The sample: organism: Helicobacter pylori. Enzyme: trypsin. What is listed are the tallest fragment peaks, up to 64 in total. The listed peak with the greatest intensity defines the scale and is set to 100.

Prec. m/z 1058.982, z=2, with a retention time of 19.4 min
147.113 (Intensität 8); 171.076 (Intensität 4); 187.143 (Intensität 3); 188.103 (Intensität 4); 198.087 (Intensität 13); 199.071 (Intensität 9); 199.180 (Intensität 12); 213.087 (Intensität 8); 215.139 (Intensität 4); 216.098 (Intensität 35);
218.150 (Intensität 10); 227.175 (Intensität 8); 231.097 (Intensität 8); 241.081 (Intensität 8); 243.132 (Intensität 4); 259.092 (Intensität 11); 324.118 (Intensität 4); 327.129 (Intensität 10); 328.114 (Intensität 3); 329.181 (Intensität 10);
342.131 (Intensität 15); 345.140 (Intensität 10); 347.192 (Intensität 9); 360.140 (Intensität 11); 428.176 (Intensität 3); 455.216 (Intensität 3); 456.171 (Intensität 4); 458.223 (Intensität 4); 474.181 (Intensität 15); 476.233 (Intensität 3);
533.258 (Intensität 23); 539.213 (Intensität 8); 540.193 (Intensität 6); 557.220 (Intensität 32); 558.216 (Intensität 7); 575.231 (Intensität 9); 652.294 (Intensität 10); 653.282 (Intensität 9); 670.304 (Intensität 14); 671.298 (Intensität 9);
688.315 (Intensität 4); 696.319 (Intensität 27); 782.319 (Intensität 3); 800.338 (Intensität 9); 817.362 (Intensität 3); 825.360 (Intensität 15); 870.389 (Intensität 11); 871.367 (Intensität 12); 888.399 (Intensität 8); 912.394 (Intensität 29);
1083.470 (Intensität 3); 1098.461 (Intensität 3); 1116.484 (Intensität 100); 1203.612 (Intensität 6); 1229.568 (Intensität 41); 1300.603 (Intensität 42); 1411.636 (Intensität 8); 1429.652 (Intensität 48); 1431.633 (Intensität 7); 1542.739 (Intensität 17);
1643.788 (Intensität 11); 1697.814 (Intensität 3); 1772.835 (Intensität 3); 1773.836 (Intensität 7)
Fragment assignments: 147.113 y1, 218.150 y2, 347.192 y3, 476.233 y4, 533.258 y5, 696.319 y6, 825.360 y7, 912.394 y8, 1116.484 y10, 1229.568 y11, 1300.603 y12, 1429.652 y13, 1542.739 y14, 1643.788 y15, 1772.835 y16, 216.098 b2, 345.140 b3, 474.181 b4, 575.231 b5, 688.315 b6, 817.362 b7, 888.399 b8, 329.181 y3-H2O, 458.223 y4-H2O, 1098.461 y10-H2O, 1411.636 y13-H2O, 198.087 b2-H2O, 199.071 b2-NH3, 327.129 b3-H2O, 328.114 b3-NH3, 456.171 b4-H2O, 557.220 b5-H2O, 670.304 b6-H2O, 671.298 b6-NH3, 800.338 b7-NH3, 870.389 b8-H2O, 871.367 b8-NH3, 188.103 a2, 187.143 int. TI-CO, 213.087 int. TE-H2O, 215.139 int. TI, 231.097 int. TE, 241.081 int. EE-H2O, 243.132 int. IE, 259.092 int. EE, 342.131 int. TEE-H2O, 360.140 int. TEE, 1773.836 y16 iso1
Peptide candidates:
#1 NTEETIEALGFSEYGEEAK, probability 0.99
Formula: C91H137N21O37
Monoisotopic mass: 2115.9484 Da
Matched intensity: 88%
Bonds covered: 16 of 18
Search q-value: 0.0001
Neutral mass: 2115.949 Da
Order taken from the database: N1-T2, G10-F11